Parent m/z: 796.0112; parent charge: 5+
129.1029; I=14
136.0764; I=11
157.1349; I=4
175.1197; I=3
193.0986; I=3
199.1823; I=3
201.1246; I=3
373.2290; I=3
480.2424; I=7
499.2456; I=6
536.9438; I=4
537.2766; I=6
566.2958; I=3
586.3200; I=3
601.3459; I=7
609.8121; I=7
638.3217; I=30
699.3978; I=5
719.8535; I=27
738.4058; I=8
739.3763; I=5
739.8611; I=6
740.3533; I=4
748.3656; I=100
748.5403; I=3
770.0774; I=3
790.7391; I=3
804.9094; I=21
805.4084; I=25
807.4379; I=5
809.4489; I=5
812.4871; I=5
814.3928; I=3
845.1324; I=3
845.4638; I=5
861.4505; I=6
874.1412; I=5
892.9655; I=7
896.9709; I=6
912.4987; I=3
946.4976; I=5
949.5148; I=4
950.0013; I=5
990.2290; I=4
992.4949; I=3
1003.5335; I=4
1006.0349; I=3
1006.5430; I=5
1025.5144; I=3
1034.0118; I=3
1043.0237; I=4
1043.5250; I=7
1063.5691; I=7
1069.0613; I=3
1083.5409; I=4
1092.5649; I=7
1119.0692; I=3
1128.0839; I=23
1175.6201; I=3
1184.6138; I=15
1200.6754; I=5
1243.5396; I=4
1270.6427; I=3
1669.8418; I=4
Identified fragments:
175.1197 → y1
601.3459 → y5
738.4058 → y6
809.4489 → y7
946.4976 → y8
1003.5335 → y9
566.2958 → y10++
609.8121 → y11++
638.3217 → y12++
719.8535 → y13++
480.2424 → y13+++
748.3656 → y14++
499.2456 → y14+++
804.9094 → y15++
536.9438 → y15+++
861.4505 → y16++
896.9709 → y17++
807.4379 → y23+++
845.1324 → y24+++
874.1412 → y25+++
373.2290 → b3
814.3928 → b6
1243.5396 → b10
1669.8418 → b14
992.4949 → b17++
1043.0237 → b18++
1092.5649 → b19++
1128.0839 → b20++
1184.6138 → b21++
739.8611 → y14-NH3++
1034.0118 → b18-H2O++
1083.5409 → b19-H2O++
1119.0692 → b20-H2O++
1175.6201 → b21-H2O++
201.1246 → int LS
136.0764 → imm Y
537.2766 → y15+++ iso1
805.4084 → y15++ iso1
845.4638 → y24+++ iso1
1043.5250 → b18++ iso1
Assignment: MKIYYDQDADLSLLADKTVAIIGYGSQGHAHAQNLR (almost certain, 98%)
PTMs: none
Chemical formula: C175H275N49O55S
Error: +6.2 ppm
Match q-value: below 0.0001
Measured neutral mass: 3975.020 Da
Order taken from the database: M1-I3, Y4-D6, Q7-D10, A15-K17, A32-L35

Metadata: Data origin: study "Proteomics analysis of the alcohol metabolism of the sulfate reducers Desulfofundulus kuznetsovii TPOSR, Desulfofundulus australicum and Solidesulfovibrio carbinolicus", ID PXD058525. Recorded for this sample: material: cells; genotype: wild type; treatment: electron donor: ethanol; dose: 20 mM; medium: sulfate basal medium with cobalt and vitamin B12; time: mid-exponential phase. Proteins were cut into peptides with trypsin. Setup: Orbitrap Exploris 480, HCD.